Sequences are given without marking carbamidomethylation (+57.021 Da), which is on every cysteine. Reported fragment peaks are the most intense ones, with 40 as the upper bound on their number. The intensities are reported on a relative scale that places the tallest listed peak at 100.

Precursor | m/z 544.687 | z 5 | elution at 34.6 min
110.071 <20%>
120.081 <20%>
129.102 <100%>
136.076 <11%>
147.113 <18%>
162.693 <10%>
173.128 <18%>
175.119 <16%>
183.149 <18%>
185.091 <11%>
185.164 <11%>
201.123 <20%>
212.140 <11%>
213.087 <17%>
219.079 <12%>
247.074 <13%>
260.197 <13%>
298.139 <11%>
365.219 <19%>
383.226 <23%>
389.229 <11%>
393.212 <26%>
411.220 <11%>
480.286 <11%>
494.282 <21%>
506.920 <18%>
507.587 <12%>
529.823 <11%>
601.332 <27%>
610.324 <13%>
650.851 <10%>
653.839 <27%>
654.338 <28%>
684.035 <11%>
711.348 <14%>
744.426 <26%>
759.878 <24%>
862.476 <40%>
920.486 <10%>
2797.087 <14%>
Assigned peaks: 147.113 = y1 +K | 920.486 = y8 | 610.324 = y11^2 +GLE | 653.839 = y12^2 +S | 711.348 = y13^2 +D | 759.878 = y14^2 +P | 506.920 = y14^3 | 389.229 = b3 +M(ox)KL | 494.282 = b10^2 | 601.332 = b12^2 +VD | 129.102 = y1-H2O | 212.140 = b2-CH4SO | 110.071 = immonium H | 654.338 = y12^2 13C
Peptide matches: {"M(ox)KLTLKGGAAVDPDSGLEHSAHVLEK": 0.90}
Mods: oxidation on M1
Elemental formula: C117H195N33O39S
Monoisotopic mass: 2718.4011 Da
Bond coverage: 8 of 25
Protein match: Poly [ADP-ribose] polymerase 1 (PARP1, P09874)
Protein positions: 523-548
Residues whose order the peaks leave open: M1-L3, T4-A10, V11-D12, G16-E18, H19-E25

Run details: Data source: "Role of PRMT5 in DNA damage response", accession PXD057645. The sample was obtained from Homo sapiens. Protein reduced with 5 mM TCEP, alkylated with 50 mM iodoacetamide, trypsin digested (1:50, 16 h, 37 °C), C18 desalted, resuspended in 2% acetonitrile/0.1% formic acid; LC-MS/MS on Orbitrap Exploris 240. Proteins were subjected to digestion with trypsin. Instrument: Orbitrap Exploris 240, HCD.